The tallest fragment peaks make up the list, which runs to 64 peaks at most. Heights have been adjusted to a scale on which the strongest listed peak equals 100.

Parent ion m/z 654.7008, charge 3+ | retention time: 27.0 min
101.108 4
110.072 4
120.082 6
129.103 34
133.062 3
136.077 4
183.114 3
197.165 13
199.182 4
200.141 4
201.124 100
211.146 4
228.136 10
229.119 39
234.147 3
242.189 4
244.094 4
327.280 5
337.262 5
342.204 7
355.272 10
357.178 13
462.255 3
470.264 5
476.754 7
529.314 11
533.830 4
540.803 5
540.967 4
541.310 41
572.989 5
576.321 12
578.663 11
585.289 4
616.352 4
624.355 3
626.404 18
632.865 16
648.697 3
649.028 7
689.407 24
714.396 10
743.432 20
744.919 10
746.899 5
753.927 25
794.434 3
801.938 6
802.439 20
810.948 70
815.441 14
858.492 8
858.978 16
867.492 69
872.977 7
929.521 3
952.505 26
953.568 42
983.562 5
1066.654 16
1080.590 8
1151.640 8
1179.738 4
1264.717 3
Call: DILNELLAKHTGQPREK
Confidence: 99%
Competing matches: nothing close
Modifications: none
Molecular formula: C85H144N26O27
Monoisotopic mass: 1961.0694 Da
Matched intensity: 72%
Backbone bonds with an ion: 11 of 16
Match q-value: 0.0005
Neutral mass: 1961.081 Da
Fragment annotation: {"101.108": "imm(K)", "110.072": "imm(H)", "129.103": "y1-H2O", "200.141": "int AK", "201.124": "a2", "228.136": "int LN", "229.119": "b2", "244.094": "int NE", "342.204": "b3", "357.178": "int LNE", "470.264": "int ILNE", "476.754": "y8^2", "529.314": "y4", "540.803": "y9^2", "540.967": "y14^3", "576.321": "y10^2", "578.663": "y15^3", "585.289": "b5", "624.355": "y11-NH3^2", "632.865": "y11^2", "648.697": "p-H2O^3", "649.028": "p-NH3^3", "689.407": "y12^2", "714.396": "y6", "744.919": "y13-H2O^2", "753.927": "y13^2", "794.434": "b7-NH3", "801.938": "y14-H2O^2", "802.439": "y14-NH3^2", "810.948": "y14^2", "815.441": "y7", "858.492": "y15-H2O^2", "858.978": "y15-NH3^2", "867.492": "y15^2", "952.505": "y8", "1080.590": "y9", "1151.640": "y10", "1264.717": "y11"}
Probably co-isolated: KILPIPAIEVSK, charge 2, m/z 654.43; its peaks: y2 234.147, b2 242.189, b3 355.272, y4 462.255, y7 743.432, y9 953.568, y10 1066.654, y11 1179.738

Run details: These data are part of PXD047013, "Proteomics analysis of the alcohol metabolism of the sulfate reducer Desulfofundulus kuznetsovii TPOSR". Species sampled: Desulfofundulus sp. TPOSR. Recorded for this sample: strain: TPOSR (DSM 110707); genome: GCF_011393055.1; material: cells; treatment: methanol (20 mM) as electron donor; time: mid-exponential phase. Digestion enzyme: trypsin. The measurements used Orbitrap Exploris 480 as the mass spectrometer and HCD for fragmentation.